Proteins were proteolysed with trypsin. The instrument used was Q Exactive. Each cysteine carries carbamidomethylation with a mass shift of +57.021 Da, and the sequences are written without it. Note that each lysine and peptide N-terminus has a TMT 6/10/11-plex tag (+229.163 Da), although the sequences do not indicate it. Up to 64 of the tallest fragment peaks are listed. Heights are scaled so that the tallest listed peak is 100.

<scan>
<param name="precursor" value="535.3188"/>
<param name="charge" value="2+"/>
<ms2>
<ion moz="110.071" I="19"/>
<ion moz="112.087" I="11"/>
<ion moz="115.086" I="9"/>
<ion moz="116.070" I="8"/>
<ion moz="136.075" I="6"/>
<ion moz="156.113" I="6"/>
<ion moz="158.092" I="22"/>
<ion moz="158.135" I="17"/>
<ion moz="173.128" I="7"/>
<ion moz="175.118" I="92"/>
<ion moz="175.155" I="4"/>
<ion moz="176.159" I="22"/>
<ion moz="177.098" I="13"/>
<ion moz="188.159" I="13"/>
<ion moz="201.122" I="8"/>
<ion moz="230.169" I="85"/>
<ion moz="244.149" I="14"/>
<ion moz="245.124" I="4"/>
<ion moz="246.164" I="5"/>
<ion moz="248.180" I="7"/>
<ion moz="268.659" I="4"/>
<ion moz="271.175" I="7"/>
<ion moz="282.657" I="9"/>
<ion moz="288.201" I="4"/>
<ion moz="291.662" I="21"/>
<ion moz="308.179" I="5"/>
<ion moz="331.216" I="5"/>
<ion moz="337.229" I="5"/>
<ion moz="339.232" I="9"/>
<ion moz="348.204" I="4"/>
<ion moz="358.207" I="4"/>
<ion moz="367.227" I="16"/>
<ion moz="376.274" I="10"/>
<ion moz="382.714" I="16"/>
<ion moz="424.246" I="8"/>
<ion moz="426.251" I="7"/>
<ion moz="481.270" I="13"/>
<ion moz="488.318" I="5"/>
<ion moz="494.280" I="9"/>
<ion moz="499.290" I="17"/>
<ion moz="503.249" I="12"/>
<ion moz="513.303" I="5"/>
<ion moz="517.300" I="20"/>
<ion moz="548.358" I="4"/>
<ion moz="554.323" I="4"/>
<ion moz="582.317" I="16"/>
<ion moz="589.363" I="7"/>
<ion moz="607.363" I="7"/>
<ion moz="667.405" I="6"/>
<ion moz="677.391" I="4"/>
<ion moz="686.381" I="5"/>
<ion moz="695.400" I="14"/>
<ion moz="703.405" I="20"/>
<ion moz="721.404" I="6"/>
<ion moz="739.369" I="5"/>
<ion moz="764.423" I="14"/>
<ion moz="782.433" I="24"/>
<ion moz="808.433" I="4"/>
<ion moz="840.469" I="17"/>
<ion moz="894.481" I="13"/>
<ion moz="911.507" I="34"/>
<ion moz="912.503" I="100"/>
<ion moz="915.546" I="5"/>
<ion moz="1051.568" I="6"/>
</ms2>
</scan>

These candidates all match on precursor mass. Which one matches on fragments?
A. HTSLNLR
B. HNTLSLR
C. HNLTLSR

Option B, HNTLSLR.

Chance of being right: 99%
Annotation:
imm(H): 110.07
imm(R-NH3): 112.09
y1-NH3+: 158.09
y1+: 175.12
intact tag: 230.17
y2-NH3+: 271.18
y2+: 288.20
a1+: 339.23
b4++: 348.20
y3-NH3+: 358.21
b1+: 367.23
b5-H2O++: 382.71
b2+: 481.27
y4+: 488.32
a3+: 554.32
b3+: 582.32
y5+: 589.36
a4+: 667.41
b4-H2O+: 677.39
y6-NH3+: 686.38
b4+: 695.40
y6+: 703.41
b5-H2O+: 764.42
b5+: 782.43